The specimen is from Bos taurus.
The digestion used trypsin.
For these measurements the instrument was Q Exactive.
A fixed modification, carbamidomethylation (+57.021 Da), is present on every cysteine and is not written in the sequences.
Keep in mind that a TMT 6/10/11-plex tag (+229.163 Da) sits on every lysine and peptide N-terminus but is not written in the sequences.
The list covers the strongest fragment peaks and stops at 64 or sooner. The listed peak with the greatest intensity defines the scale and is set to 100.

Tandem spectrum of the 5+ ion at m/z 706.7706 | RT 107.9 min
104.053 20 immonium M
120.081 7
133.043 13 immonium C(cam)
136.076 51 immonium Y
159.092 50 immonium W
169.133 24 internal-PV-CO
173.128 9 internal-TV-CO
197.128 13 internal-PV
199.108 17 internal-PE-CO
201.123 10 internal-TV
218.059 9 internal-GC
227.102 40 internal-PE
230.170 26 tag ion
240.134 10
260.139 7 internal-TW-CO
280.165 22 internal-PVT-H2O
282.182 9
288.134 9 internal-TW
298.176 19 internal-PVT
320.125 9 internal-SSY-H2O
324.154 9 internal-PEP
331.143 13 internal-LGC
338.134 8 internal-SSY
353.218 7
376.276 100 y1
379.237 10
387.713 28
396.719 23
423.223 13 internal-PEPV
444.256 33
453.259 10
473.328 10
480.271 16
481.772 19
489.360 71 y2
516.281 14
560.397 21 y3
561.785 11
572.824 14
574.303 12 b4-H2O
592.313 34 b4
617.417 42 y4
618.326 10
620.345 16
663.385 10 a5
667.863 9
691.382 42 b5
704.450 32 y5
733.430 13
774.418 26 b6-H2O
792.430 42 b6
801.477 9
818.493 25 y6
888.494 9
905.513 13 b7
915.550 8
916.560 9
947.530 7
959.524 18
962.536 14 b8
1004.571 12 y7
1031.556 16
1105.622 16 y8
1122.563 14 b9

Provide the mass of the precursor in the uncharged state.
3528.817 Da, found by subtracting 1.00728 from the m/z and multiplying the difference by 5.

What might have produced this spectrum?
#1 SSSTVTLGCLVSSYMPEPVTVTWNSGALK [99%]

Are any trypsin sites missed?
No site was missed.